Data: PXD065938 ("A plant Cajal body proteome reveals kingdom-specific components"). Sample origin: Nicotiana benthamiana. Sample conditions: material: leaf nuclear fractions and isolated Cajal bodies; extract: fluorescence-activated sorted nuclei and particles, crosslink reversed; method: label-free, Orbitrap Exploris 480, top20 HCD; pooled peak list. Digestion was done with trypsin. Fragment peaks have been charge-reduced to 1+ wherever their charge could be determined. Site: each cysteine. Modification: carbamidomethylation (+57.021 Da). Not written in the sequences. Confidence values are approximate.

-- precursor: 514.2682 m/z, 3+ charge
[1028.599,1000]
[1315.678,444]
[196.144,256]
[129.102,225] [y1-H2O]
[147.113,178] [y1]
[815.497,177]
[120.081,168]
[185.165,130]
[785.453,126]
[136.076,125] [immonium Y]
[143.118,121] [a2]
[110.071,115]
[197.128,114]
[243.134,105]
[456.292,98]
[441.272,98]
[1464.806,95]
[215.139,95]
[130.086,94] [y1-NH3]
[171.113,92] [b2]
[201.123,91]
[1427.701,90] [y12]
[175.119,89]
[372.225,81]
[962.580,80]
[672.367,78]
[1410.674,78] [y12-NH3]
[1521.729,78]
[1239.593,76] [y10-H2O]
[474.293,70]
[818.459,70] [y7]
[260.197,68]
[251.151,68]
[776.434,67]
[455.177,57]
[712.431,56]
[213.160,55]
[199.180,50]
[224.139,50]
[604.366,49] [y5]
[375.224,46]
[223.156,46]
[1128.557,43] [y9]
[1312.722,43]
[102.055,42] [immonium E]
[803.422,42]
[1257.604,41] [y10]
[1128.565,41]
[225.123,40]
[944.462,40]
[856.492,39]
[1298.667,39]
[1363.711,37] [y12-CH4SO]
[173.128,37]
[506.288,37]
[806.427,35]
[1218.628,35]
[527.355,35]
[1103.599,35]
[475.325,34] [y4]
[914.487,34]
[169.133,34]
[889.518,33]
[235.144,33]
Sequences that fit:
  IGLEYM[+15.9949]DVESLKK [secure]
Modifications: oxidation on M6
Elemental formula: C68H113N15O23S
Bond coverage: 8 of 12
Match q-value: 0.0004
Neutral mass: 1539.783 Da